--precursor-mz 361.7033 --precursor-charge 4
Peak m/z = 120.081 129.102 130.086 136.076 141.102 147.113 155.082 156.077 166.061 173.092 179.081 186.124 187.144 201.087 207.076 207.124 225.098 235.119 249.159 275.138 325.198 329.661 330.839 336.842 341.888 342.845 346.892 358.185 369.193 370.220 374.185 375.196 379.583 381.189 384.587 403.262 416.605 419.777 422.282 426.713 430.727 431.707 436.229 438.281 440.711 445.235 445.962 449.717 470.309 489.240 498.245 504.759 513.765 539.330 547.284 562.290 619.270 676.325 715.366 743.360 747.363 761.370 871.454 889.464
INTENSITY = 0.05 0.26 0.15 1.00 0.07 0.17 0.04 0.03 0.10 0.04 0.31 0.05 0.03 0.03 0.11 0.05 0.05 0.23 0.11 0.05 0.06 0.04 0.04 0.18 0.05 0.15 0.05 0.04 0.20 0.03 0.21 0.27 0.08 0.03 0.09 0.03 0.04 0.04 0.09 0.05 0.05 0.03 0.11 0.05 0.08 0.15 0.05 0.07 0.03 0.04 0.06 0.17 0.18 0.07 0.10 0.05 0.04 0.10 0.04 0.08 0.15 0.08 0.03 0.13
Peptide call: (+57.02)-GVRLTIAEERDK
How sure: medium
Precursor neutral mass: 1442.784 Da
Ion assignments: 129.10 -> y1-H2O+, 130.09 -> y1-NH3+, 147.11 -> y1+, 186.12 -> a2+, 329.66 -> y5-H2O++, 370.22 -> b3+, 374.19 -> y6++, 430.73 -> y7++, 547.28 -> y4+, 676.33 -> y5+, 747.36 -> y6+

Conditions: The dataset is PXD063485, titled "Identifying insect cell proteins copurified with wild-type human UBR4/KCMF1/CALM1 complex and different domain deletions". The sample analysed here came from Trichoplusia ni. The sample: strain: High Five cells; material: purified recombinant human UBR4/KCMF1/CALM1 complex with copurified insect proteins; extract: HisTrap affinity and size-exclusion purification. Protein cleavage by trypsin. Fragmentation was carried out by HCD, with Orbitrap Exploris 480 as the instrument.